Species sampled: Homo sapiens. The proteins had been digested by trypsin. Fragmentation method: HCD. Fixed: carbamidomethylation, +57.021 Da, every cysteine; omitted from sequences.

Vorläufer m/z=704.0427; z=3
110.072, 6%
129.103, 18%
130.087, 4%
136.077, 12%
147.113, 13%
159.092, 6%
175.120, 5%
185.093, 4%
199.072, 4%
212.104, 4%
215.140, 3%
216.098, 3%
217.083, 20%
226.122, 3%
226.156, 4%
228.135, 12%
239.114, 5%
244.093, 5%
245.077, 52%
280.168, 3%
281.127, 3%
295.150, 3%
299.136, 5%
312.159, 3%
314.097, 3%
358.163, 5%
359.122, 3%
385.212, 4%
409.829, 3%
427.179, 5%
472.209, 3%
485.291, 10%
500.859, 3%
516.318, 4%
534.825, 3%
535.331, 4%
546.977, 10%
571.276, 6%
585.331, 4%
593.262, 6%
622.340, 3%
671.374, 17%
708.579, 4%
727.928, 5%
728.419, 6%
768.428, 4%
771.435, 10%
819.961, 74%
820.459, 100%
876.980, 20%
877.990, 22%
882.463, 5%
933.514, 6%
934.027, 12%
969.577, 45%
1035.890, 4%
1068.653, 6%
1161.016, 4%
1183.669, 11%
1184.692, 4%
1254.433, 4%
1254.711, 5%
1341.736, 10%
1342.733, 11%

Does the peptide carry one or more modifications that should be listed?
Yes, this peptide has deamidation on N1.

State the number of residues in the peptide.
19 residues in total.

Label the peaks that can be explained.
y_1 175.120, y_4 516.318, y_8 969.577, y_8^2 485.291, y_9 1068.653, y_9^2 534.825, y_10 1183.669, y_11 1254.711, y_12 1341.736, y_12^2 671.374, y_13^2 727.928, y_14^2 771.435, y_15^2 819.961, y_16^2 876.980, y_17^2 933.514, b_2 245.077, b_3 358.163, b_4 472.209, a_2 217.083, internal PS 185.093, internal NP 212.104, internal PK 226.156, internal IN 228.135, internal NPS-18 281.127, internal NPS 299.136, internal DVP 312.159, internal PSLS 385.212, internal PSLSAD 571.276, y_9^2 isotope 535.331, y_15^2 isotope 820.459, y_12 isotope 1342.733

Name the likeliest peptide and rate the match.
N(deam)EINPSLSADVPKVEVLER
Confidence: 0.99
Runners-up: nothing close

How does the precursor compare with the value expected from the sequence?
The m/z should be 704.0391 in theory, so the error is +5.2 ppm.

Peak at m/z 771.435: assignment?
The ion y_14^2 accounts for m/z 771.435: the last 14 residues (SLSADVPKVEVLER), charge 2+.